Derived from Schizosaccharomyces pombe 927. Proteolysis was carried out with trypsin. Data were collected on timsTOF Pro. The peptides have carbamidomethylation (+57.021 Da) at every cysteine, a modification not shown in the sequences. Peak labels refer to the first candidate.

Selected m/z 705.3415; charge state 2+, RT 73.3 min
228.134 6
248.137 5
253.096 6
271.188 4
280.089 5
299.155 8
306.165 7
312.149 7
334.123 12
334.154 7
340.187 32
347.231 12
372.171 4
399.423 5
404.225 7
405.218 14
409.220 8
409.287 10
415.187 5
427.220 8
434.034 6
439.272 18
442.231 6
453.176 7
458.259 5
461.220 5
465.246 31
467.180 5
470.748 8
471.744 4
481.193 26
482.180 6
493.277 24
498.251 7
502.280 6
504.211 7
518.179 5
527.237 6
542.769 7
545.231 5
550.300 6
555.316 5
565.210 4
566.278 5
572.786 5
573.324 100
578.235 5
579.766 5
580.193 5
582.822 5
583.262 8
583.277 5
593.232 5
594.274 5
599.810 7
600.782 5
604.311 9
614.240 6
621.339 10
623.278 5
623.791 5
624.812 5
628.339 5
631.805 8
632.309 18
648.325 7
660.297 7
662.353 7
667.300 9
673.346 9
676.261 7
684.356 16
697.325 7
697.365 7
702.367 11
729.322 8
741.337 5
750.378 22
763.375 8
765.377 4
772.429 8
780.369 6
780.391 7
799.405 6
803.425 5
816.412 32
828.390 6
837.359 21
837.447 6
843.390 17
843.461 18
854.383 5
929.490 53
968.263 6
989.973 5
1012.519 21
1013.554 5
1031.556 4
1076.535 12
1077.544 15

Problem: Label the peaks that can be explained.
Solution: 347.231 = y3; 573.324 = y5; 702.367 = y6; 816.412 = y7; 929.490 = y8; 465.246 = y8^2+; 1076.535 = y9; 631.805 = y10^2+; 334.154 = b2; 481.193 = b3; 594.274 = b4; 837.359 = b6; 458.259 = y4-H2O; 555.316 = y5-H2O; 684.356 = y6-H2O; 599.810 = y10-CH4SO^2+; 306.165 = a2; 566.278 = a4; 673.346 = parent-CH4SO^2+; 340.187 = int PEI; 427.220 = int PEIS; 504.211 = int M[Oxidation]LNE; 1077.544 = y9 isotope

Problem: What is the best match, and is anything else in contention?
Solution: FWM[Oxidation]LNEPEISK
Confidence in the match: 99%

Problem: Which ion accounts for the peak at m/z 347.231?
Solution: It is y3 at m/z 347.231: the last 3 residues (ISK), charge 1+.